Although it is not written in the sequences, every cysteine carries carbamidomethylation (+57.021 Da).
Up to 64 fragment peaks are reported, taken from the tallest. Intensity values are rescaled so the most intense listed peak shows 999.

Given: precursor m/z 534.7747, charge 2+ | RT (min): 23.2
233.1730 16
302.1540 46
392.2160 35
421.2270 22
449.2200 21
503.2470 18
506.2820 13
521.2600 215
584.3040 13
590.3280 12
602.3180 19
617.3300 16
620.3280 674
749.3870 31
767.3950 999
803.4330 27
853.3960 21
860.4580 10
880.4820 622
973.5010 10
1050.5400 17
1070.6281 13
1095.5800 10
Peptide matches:
1. GMLFVESSAK [very high, 99%]
Modifications: none
Molecular formula: C47H77N11O15S
Monoisotopic mass: 1067.5321 Da
Error: +2.5 ppm
Backbone bonds with an ion: 5 of 9
Measured neutral mass: 1067.535 Da
Residues the ladder does not order: G1-M2, S7-K10
Fragment matches:
302.1540,b3
392.2160,y4
421.2270,a4
449.2200,b4
503.2470,y5-H2O
521.2600,y5
602.3180,y6-H2O
620.3280,y6
749.3870,y7-H2O
767.3950,y7
880.4820,y8

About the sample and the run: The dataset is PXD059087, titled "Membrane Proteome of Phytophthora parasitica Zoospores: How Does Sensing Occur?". Sample: Phytophthora nicotianae. The enzyme used for digestion was trypsin. Mass spectrometer used: timsTOF Pro.